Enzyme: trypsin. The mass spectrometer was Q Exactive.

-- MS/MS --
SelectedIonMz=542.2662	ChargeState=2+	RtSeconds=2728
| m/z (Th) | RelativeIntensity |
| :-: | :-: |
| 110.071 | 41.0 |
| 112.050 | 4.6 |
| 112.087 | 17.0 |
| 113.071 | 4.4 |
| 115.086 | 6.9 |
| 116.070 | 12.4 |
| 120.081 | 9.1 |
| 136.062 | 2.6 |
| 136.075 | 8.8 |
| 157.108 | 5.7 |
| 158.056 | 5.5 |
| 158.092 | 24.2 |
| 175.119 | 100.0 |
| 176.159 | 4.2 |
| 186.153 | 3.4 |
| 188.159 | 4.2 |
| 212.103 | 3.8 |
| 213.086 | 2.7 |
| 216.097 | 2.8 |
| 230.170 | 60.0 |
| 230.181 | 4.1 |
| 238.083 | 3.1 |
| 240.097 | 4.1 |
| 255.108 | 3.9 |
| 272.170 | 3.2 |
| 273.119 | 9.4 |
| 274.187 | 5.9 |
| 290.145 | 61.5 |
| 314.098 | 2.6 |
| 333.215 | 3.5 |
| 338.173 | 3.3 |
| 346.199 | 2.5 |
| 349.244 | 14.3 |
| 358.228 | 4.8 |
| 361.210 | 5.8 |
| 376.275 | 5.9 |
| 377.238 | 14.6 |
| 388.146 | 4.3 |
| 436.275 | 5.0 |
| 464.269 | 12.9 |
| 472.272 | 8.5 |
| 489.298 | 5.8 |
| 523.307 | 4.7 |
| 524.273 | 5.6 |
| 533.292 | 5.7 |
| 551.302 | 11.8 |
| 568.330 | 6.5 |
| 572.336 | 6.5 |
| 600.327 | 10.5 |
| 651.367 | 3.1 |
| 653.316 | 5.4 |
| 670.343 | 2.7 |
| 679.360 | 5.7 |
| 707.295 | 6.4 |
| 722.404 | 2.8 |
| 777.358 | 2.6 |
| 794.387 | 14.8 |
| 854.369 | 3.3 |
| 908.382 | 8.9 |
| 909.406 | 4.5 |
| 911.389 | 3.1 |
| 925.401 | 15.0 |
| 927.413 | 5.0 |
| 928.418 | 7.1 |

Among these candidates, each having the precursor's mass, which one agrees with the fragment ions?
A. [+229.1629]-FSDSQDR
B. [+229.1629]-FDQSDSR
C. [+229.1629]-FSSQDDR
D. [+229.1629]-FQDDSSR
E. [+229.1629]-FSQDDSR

Choose C, [+229.1629]-FSSQDDR. Ion matches (b and y): 7 for A, 4 for B, 9 for C, 4 for D and 5 for E.

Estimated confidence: 0.99
Fragment matches: y_1 175.119, y_2 290.145, y_6 707.295, b_1 377.238, b_2 464.269, b_3 551.302, b_4 679.360, b_5 794.387, b_6 909.406, y_1-H2O 157.108, y_1-NH3 158.092, y_2-NH3 273.119, y_3-NH3 388.146, b_3-H2O 533.292, b_5-NH3 777.358, a_1 349.244, a_2 436.275, a_3 523.307, a_4 651.367, internal-SQ 216.097, immonium R-NH3 112.087, immonium F 120.081, tag ion 230.170